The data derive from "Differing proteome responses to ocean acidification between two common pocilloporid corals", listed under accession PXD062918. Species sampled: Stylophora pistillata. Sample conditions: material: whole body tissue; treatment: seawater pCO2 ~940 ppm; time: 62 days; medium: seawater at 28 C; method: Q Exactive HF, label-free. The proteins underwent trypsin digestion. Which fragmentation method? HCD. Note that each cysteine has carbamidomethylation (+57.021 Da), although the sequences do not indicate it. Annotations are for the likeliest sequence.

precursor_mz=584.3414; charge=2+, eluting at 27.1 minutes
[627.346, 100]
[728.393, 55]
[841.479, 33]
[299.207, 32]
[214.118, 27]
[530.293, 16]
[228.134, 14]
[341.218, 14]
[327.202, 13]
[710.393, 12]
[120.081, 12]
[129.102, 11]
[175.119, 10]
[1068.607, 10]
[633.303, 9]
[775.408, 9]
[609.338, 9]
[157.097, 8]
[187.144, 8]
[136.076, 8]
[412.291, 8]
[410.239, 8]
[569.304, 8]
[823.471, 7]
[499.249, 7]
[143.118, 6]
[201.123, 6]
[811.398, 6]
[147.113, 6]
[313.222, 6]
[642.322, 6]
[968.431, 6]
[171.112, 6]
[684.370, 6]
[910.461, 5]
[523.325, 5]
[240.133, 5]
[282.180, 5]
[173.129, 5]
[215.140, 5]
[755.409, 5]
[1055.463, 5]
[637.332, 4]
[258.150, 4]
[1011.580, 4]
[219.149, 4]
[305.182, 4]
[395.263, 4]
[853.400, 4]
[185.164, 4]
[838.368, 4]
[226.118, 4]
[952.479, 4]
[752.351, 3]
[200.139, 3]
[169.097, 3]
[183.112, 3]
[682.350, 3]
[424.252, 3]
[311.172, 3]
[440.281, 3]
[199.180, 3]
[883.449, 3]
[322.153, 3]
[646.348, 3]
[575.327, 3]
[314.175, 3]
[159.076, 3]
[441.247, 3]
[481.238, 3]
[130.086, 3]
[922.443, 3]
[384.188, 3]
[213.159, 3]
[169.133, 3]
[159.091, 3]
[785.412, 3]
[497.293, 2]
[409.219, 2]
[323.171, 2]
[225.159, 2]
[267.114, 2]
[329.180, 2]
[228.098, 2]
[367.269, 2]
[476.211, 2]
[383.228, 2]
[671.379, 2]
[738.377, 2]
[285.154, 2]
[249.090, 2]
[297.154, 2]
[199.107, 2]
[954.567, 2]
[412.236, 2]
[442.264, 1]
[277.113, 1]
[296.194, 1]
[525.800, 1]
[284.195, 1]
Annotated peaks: y1 (147.113); y3 (305.182); y5 (530.293); y6 (627.346); y6 2+ (314.175); y7 (728.393); y8 (841.479); y9 (954.567); y10 (1011.580); y11 (1068.607); b2 (157.097); b3 (214.118); b4 (327.202); b5 (440.281); y1-NH3 (130.086); y6-H2O (609.338); y8-H2O (823.471); y8-H2O 2+ (412.236); y10-H2O 2+ (497.293); y11-H2O 2+ (525.800); b6-H2O (523.325); a2 (129.102); a4 (299.207); a5 (412.291); precursor-H2O 2+ (575.327); int(GL-CO) (143.118); int(GT) (159.076); int(GL) (171.112); int(LT-CO) (187.144); int(TP) (199.107); int(LT) (215.140); int(PQ) (226.118); int(GGL) (228.134); int(GLL) (284.195); int(PPQ) (323.171); int(GGLL) (341.218); int(PQGT) (384.188); int(PPQGT) (481.238)
Rank 1: VGGLLTPPQGTK
Assignment confidence: secure
Matched intensity: 62%; Backbone bonds with an ion: 9 of 11; Protein match: Calcium load-activated calcium channel (Tmco1, A0A2B4RE34); Observed mass: 1166.668 Da